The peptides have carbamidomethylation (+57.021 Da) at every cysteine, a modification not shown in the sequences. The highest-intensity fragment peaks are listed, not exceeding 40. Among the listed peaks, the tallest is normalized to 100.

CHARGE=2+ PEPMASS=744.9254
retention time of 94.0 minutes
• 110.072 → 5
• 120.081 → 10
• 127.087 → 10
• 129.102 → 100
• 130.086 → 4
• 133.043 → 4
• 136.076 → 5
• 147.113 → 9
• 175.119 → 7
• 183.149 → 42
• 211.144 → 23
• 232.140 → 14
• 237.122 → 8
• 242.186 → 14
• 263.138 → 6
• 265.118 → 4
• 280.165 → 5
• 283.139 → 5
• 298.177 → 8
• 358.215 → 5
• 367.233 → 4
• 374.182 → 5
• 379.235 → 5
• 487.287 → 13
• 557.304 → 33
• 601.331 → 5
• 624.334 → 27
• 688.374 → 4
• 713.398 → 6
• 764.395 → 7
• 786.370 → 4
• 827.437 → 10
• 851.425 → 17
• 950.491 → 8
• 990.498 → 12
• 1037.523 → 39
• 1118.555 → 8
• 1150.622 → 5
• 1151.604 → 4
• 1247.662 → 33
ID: LKPISVSYNPATAK 0.99
Precursor mass error: +1.0 ppm; Share of listed intensity explained: 58%; Bond coverage: 10 of 13; Protein match: Carbonic anhydrase 1 (CA1, P00915); Protein's organism: Homo sapiens; Observed mass: 1487.836 Da; Order not shown by the fragments: P10-A13
Identified fragments: 129.102: y1-H2O+; 1037.523: y10+; 1247.662: y12+; 624.334: y12++; 851.425: y8+; 242.186: b2+; 487.287: y5+; 147.113: y1+; 298.177: internal PIS; 950.491: y9+; 764.395: y7+; 136.076: immonium Y; 374.182: y7-NH3++; 601.331: y6+; 1150.622: y11+; 283.139: internal NPA; 280.165: internal PIS-H2O; 130.086: y1-NH3+; 688.374: y13++

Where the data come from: Sample source (organism): Homo sapiens. Fragmentation = HCD.